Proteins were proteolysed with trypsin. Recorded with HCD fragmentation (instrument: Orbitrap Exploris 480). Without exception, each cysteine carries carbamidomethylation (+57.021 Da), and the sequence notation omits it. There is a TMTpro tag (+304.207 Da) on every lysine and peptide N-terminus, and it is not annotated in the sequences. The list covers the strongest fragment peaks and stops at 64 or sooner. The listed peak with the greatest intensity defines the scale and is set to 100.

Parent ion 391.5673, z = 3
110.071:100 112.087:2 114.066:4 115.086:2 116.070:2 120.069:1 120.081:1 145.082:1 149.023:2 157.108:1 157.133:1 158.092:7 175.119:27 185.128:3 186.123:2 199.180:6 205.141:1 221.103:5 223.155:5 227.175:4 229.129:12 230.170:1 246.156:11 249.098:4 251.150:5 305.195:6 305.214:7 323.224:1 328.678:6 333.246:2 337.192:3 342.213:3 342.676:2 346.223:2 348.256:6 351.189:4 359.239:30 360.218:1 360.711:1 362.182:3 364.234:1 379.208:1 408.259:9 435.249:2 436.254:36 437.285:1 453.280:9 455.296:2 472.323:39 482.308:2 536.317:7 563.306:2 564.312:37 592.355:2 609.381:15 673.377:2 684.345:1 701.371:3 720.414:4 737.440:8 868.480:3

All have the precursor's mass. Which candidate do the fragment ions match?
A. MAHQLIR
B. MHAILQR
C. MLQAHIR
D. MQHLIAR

The answer is D. Looking at matched b and y ions, we get 3 for A, 3 for B, 3 for C and 11 for D.

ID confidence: 0.99
Ion assignments: 110.071 (imm(H)), 472.323 (y4), 564.312 (b2), 436.254 (b1), 359.239 (y3), 175.119 (y1), 609.381 (y5), 229.129 (y2-17), 246.156 (y2), 408.259 (a1), 737.440 (y6), 536.317 (a2), 305.214 (tag ion), 158.092 (y1-17), 199.180 (int. LI-28), 305.195 (y5^2), 251.150 (int. HL), 223.155 (int. HL-28), 720.414 (y6-17), 351.189 (b3^2), 227.175 (int. LI), 342.213 (y3-17), 701.371 (b3), 185.128 (int. IA), 673.377 (a3), 112.087 (imm(R-17)), 342.676 (b3-17^2), 592.355 (y5-17), 455.296 (y4-17), 379.208 (int. QHL), 157.133 (int. IA-28), 684.345 (b3-17), 360.711 (y6-17^2), 364.234 (int. HLI), 157.108 (y1-18)